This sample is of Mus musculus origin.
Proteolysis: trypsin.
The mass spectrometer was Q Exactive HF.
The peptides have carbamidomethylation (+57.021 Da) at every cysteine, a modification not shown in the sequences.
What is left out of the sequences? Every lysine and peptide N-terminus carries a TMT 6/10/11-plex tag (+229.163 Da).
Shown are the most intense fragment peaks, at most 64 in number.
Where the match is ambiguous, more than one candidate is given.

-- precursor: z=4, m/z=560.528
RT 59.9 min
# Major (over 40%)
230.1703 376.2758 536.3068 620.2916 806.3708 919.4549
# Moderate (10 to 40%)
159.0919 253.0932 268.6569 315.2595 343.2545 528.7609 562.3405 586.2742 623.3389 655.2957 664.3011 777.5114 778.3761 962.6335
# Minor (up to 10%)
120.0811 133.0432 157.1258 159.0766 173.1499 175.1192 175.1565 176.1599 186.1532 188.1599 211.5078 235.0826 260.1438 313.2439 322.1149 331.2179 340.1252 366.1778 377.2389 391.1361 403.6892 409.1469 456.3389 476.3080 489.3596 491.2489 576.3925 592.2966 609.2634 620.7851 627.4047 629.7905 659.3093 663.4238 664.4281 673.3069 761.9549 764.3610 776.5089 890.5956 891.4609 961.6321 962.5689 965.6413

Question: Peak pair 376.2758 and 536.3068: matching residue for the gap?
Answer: Difference 160.0310, in line with cysteine (C) with carbamidomethylation (residue mass 160.0306).

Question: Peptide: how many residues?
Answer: A total of 15 residues.

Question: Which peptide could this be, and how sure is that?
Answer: TCEWIHDSSLSASCK
Conf.: 0.99
Other possibilities: none

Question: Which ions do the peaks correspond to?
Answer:
y1 +K: 376.2758
y2 +C: 536.3068
y2++: 268.6569
y3 +S: 623.3389
y9++: 592.2966
b1 +T: 331.2179
b2 +C: 491.2489
b3 +E: 620.2916
b4 +W: 806.3708
b5 +I: 919.4549
b6++ +H: 528.7609
b7++ +D: 586.2742
b8++ +S: 629.7905
b9++ +S: 673.3069
y2-NH3++: 260.1438
b8-H2O++: 620.7851
b9-H2O++: 664.3011
b11-H2O++: 764.3610
a4: 778.3761
a5: 891.4609
SA internal: 159.0766
HD internal: 253.0932
HDS-H2O internal: 322.1149
HDS internal: 340.1252
IHD internal: 366.1778
immonium C(cam): 133.0432
immonium W: 159.0919
intact tag: 230.1703

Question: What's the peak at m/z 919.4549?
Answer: m/z 919.4549 is assigned as b5, that is, the first 5 residues (TCEWI), charge 1+.

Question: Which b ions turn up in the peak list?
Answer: b1, b2, b3, b4, b5, b6, b7, b8 and b9.

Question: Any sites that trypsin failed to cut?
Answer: The peptide contains none.